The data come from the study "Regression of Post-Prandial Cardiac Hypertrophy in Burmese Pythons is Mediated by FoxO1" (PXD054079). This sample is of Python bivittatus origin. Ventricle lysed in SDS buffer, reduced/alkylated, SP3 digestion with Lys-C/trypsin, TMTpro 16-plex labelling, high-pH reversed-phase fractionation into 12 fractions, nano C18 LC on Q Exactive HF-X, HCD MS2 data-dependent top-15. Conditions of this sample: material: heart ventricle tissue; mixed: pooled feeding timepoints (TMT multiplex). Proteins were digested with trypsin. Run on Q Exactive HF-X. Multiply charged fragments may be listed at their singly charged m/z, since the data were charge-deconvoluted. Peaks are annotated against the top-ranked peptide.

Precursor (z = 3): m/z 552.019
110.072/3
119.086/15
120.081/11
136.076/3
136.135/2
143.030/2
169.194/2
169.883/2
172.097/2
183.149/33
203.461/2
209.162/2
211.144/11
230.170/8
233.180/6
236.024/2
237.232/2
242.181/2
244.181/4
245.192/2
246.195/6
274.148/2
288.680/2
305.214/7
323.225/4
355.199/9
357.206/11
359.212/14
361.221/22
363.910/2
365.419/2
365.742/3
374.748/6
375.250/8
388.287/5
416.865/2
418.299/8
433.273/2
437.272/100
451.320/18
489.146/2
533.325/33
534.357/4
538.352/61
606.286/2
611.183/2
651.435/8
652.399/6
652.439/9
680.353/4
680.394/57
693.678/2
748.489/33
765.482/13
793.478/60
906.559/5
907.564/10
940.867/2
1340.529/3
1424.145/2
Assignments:
538.352,y2
793.478,b4
680.394,b3
748.489,y4
533.325,b2
183.149,IP-CO internal
451.320,y1
765.482,a4
120.081,immonium F
211.144,IP internal
651.435,y3
418.299,b1
305.214,cleaved tag
374.748,y4 2+
652.399,a3
906.559,b5
365.742,y4-H2O 2+
Peptide: (tmtpro)-LDFLIPLSK(tmtpro) (0.99)
Mods: a TMTpro tag on the N-terminus and a TMTpro tag on K9; Formula: C67[13C]14H134N12[15N]4O19; Matched intensity: 56%; Backbone bonds with an ion: 8 of 8; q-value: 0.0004; Source protein: Glutamate--cysteine ligase (GCLC, A0A9F2WF81); Precursor neutral mass: 1653.035 Da